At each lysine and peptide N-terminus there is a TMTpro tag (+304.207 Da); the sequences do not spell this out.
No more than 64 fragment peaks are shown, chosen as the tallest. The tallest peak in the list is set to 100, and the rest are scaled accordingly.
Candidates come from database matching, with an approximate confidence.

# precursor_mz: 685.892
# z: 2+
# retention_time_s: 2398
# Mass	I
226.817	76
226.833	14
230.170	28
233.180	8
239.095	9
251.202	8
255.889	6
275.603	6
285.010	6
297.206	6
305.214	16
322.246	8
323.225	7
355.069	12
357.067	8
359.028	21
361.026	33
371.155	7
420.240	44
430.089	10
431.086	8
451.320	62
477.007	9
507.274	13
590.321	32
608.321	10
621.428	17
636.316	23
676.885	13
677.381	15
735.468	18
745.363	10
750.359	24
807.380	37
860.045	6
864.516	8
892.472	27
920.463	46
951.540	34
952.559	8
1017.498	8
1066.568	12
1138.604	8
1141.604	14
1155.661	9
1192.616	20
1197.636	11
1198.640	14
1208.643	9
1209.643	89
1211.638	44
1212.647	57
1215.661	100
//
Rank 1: DSENGIK
Estimated confidence: very high
Modified residues: only the fixed ones | Chemical formula: C46[13C]14H101N11[15N]4O20 | Intensity explained: 35% | Bonds covered: 6 of 6 | Organism: Bdellovibrio bacteriovorus
Peak identities: 305.214 (intact tag), 420.240 (b1), 451.320 (y1), 507.274 (b2), 608.321 (a3), 621.428 (y3), 636.316 (b3), 676.885 (prec-H2O^2), 677.381 (prec-NH3^2), 735.468 (y4), 750.359 (b4), 807.380 (b5), 864.516 (y5), 892.472 (a6), 920.463 (b6), 951.540 (y6)

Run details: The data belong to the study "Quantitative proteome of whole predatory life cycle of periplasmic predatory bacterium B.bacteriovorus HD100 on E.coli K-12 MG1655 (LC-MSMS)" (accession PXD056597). The sample material stems from Bdellovibrio bacteriovorus HD100. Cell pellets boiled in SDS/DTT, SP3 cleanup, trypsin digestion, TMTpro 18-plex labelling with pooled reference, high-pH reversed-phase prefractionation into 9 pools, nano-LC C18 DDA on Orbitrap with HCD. Digestion protease: trypsin. Note that the instrument was Orbitrap Fusion Lumos.